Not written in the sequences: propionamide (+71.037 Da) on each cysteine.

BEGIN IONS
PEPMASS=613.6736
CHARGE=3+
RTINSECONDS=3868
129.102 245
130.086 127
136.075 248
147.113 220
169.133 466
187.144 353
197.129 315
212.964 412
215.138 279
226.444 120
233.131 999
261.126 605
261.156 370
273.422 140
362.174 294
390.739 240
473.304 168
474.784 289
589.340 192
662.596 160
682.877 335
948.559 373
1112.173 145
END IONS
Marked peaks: {"233.131": "a2", "261.126": "b2", "948.559": "y9", "261.156": "y2", "187.144": "int(LT-CO)", "682.877": "y13 2+", "197.129": "b2-CH4SO", "362.174": "b3", "474.784": "y9 2+", "215.138": "int(LT)", "129.102": "y1-H2O", "390.739": "y7 2+", "147.113": "y1", "589.340": "int(PAHAVL)", "473.304": "y4", "130.086": "y1-NH3"}
Best hit: M[Oxidation]LTLSTLDPAHAVLVNK
Certainty: very high
PTMs: oxidation on M1
Formula: C81H139N21O25S
Calculated monoisotopic mass: 1837.9972 Da
Share of listed intensity explained: 76%
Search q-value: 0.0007
Neutral mass: 1837.999 Da

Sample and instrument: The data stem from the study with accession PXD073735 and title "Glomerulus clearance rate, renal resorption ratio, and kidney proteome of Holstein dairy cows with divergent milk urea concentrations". The sample comes from Bos taurus. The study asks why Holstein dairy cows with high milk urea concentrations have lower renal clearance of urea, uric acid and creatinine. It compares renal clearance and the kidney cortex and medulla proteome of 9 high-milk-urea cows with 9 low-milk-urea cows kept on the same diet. The sample: strain: German Holstein; material: kidney cortex and medulla; medium: total mixed ration, 15% crude protein. Proteins were digested with trypsin. The instrument used was Q Exactive HF.